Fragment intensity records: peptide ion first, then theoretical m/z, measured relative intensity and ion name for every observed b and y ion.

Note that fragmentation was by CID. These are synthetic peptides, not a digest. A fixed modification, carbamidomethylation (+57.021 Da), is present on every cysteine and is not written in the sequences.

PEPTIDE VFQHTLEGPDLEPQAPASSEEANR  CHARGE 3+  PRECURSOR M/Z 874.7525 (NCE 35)
[
(360.199, 1%) (y3)
(480.723, 6%) (y9^2)
(489.242, 1%) (y4)
(512.262, 2%) (b4)
(516.241, 2%) (y10^2)
(562.772, 2%) (b10^2)
(618.284, 2%) (y5)
(619.314, 5%) (b11^2)
(628.797, 100%) (y12^2)
(683.836, 20%) (b12^2)
(693.318, 3%) (y13^2)
(705.316, 3%) (y6)
(726.393, 3%) (b6)
(732.362, 1%) (b13^2)
(749.860, 2%) (y14^2)
(792.348, 4%) (y7)
(796.391, 6%) (b14^2)
(831.910, 50%) (b15^2)
(855.436, 10%) (b7)
(863.385, 2%) (y8)
(884.411, 1%) (y17^2)
(912.457, 2%) (b8)
(915.955, 2%) (b17^2)
(948.932, 3%) (y18^2)
(959.471, 3%) (b18^2)
(960.438, 50%) (y9)
(1002.987, 1%) (b19^2)
(1031.475, 11%) (y10)
(1067.508, 2%) (b20^2)
(1124.537, 2%) (b10)
(1132.029, 3%) (b21^2)
(1159.534, 1%) (y11)
(1167.548, 2%) (b22^2)
(1237.621, 4%) (b11)
(1256.587, 27%) (y12)
(1366.664, 46%) (b12)
(1385.629, 3%) (y13)
(1591.775, 1%) (b14)
(1662.812, 3%) (b15)
]

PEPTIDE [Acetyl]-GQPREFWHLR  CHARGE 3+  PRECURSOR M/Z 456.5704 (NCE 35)
[
(175.119, 20%) (y1)
(213.135, 8%) (y3^2)
(228.098, 7%) (b2)
(288.203, 13%) (y2)
(306.174, 5%) (y4^2)
(325.151, 2%) (b3)
(379.185, 11%) (b6^2)
(425.262, 34%) (y3)
(444.230, 5%) (y6^2)
(472.225, 1%) (b7^2)
(481.252, 1%) (b4)
(522.280, 3%) (y7^2)
(540.754, 7%) (b8^2)
(570.807, 100%) (y8^2)
(597.296, 3%) (b9^2)
(610.294, 10%) (b5)
(611.341, 14%) (y4)
(634.836, 6%) (y9^2)
(757.363, 12%) (b6)
(758.410, 7%) (y5)
(943.442, 3%) (b7)
]

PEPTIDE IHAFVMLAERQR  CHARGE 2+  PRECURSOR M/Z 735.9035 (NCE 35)
[
(251.150, 50%) (b2)
(303.178, 33%) (y2)
(322.187, 48%) (b3)
(350.186, 6%) (b6^2)
(386.725, 2%) (y6^2)
(406.728, 2%) (b7^2)
(442.247, 19%) (b8^2)
(452.245, 3%) (y7^2)
(459.279, 73%) (y3)
(469.256, 19%) (b4)
(501.779, 6%) (y8^2)
(506.768, 6%) (b9^2)
(568.324, 38%) (b5)
(575.313, 27%) (y9^2)
(584.818, 5%) (b10^2)
(588.321, 14%) (y4)
(610.832, 61%) (y10^2)
(648.848, 12%) (b11^2)
(659.358, 25%) (y5)
(679.362, 100%) (y11^2)
(699.365, 78%) (b6)
(772.442, 20%) (y6)
(812.449, 27%) (b7)
(883.486, 25%) (b8)
(903.483, 38%) (y7)
(1002.551, 17%) (y8)
(1012.528, 50%) (b9)
(1149.620, 17%) (y9)
(1168.630, 28%) (b10)
(1220.657, 22%) (y10)
(1296.688, 33%) (b11)
]

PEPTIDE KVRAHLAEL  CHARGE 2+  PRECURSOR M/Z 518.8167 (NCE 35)
[
(261.145, 3%) (y2)
(332.182, 5%) (y3)
(353.230, 9%) (b6^2)
(384.272, 3%) (b3)
(388.748, 29%) (b7^2)
(405.235, 5%) (y7^2)
(445.266, 5%) (y4)
(453.269, 100%) (b8^2)
(454.769, 4%) (y8^2)
(455.309, 2%) (b4)
(582.325, 2%) (y5)
(592.368, 11%) (b5)
(653.362, 2%) (y6)
(705.452, 15%) (b6)
(776.489, 18%) (b7)
(809.463, 5%) (y7)
(908.531, 5%) (y8)
]

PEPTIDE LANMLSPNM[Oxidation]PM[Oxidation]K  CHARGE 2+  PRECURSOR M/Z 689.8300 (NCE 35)
[
(299.171, 7%) (b3)
(391.201, 13%) (y3)
(430.212, 11%) (b4)
(538.236, 3%) (y4)
(540.748, 1%) (y9^2)
(543.296, 31%) (b5)
(597.769, 16%) (y10^2)
(630.328, 17%) (b6)
(633.288, 2%) (y11^2)
(652.279, 2%) (y5)
(749.332, 57%) (y6)
(836.364, 100%) (y7)
(841.424, 1%) (b8)
(949.448, 28%) (y8)
(988.459, 11%) (b9)
(1080.489, 5%) (y9)
(1194.532, 1%) (y10)
(1232.547, 3%) (b11)
]

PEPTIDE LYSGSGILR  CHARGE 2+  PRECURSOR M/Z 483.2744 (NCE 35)
[
(175.119, 2%) (y1)
(277.155, 32%) (b2)
(288.203, 3%) (y2)
(345.201, 2%) (y7^2)
(364.187, 7%) (b3)
(401.287, 1%) (y3)
(426.732, 3%) (y8^2)
(458.309, 8%) (y4)
(508.240, 2%) (b5)
(545.341, 4%) (y5)
(602.362, 10%) (y6)
(689.394, 100%) (y7)
(791.430, 1%) (b8)
(852.457, 3%) (y8)
]

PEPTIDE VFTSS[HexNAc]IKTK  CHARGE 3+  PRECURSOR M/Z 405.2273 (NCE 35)
[
(247.144, 15%) (b2)
(248.160, 3%) (y2)
(348.192, 1%) (b3)
(376.255, 3%) (y3)
(390.229, 16%) (y5^2)
(433.745, 2%) (y6^2)
(483.761, 4%) (b7^2)
(484.269, 100%) (y7^2)
(557.803, 49%) (y8^2)
]